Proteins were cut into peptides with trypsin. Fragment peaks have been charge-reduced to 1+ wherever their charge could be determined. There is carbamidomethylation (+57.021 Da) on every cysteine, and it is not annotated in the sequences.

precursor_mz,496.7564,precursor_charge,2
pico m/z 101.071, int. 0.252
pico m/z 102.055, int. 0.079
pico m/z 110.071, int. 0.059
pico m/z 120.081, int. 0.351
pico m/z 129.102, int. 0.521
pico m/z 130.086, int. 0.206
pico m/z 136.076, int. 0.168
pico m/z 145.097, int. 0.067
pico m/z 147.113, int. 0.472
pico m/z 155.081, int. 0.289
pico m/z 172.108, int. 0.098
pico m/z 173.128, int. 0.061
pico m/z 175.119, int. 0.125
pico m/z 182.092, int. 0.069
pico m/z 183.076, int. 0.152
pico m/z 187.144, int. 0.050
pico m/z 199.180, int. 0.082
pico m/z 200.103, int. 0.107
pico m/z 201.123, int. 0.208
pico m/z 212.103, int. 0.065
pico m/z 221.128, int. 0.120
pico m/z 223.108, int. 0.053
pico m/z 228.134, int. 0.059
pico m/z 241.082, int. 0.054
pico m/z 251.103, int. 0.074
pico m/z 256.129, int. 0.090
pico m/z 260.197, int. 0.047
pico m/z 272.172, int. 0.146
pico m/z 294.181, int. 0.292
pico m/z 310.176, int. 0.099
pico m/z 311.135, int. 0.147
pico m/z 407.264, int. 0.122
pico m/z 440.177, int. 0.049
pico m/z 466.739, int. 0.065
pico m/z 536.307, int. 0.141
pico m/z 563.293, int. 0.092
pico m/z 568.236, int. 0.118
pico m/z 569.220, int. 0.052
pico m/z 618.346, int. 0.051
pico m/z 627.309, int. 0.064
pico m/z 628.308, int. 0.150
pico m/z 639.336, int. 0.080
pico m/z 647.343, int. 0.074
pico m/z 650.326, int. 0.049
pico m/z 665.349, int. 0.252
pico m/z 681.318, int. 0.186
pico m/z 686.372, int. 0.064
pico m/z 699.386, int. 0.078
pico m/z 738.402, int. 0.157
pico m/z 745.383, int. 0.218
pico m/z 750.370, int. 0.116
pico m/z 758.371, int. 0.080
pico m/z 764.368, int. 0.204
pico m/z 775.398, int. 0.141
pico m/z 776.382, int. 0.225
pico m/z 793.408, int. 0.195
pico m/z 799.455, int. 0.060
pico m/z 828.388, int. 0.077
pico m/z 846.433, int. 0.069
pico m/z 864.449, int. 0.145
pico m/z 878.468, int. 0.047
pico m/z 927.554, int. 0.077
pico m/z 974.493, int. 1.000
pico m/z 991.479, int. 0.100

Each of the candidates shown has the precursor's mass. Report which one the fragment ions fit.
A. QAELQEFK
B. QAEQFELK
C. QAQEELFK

Answer: C

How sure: confident, 99%
Fragment ions: y1+ (147.113); y2+ (294.181); y3+ (407.264); y4+ (536.307); y5+ (665.349); y6+ (793.408); y7+ (864.449); b2+ (200.103); y1-H2O+ (129.102); y1-NH3+ (130.086); y5-H2O+ (647.343); y6-H2O+ (775.398); y6-NH3+ (776.382); y7-H2O+ (846.433); b2-H2O+ (182.092); b2-NH3+ (183.076); b3-NH3+ (311.135); b4-NH3+ (440.177); b5-H2O+ (568.236); b5-NH3+ (569.220); b6-H2O+ (681.318); b7-H2O+ (828.388); a1+ (101.071); a2+ (172.108); Imm-E (102.055); Imm-F (120.081)